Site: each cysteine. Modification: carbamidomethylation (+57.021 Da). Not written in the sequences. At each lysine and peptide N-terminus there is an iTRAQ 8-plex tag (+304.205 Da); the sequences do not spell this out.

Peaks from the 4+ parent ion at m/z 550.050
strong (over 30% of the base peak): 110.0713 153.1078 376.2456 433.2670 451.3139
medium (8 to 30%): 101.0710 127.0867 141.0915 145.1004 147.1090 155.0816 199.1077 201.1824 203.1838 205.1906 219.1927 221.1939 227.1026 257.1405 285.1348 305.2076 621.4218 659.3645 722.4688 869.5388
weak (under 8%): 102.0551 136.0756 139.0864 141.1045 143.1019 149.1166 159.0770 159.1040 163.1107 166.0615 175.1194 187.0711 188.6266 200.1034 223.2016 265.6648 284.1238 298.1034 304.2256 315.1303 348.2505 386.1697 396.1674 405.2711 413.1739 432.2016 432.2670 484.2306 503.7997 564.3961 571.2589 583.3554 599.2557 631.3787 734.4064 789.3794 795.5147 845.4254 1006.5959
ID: AGPEADAQFHFTGIK (prob. 99%)
Formula: C86[13C]14H153N25[15N]2O28 | Calculated mass: 2196.1789 Da | Backbone bonds with an ion: 11 of 14 | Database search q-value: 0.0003
Fragment annotation:
101.0710  imm. Q
102.0551  imm. E
110.0713  imm. H
127.0867  internal GP-CO
155.0816  internal GP
159.0770  internal TG
187.0711  internal AD
199.1077  internal PE-CO
200.1034  internal AQ
227.1026  internal PE
257.1405  internal FH-CO
284.1238  internal GPE
285.1348  internal FH
315.1303  internal DAQ
348.2505  a1+
376.2456  b1+
405.2711  a2+
432.2016  internal FHF
433.2670  b2+
451.3139  y1+
484.2306  internal AQFH
503.7997  y6++
564.3961  y2+
621.4218  y3+
659.3645  b4+
722.4688  y4+
734.4064  y10++
845.4254  b6+
869.5388  y5+
1006.5959  y6+

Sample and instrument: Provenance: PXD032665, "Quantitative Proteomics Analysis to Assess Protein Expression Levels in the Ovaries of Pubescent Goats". The biological material was derived from Capra hircus. Sample details: strain: Anhui white goat; material: ovary; itraq mix: prepubertal and pubertal ovaries. The protease used was trypsin. Instrument for these spectra: Q Exactive HF.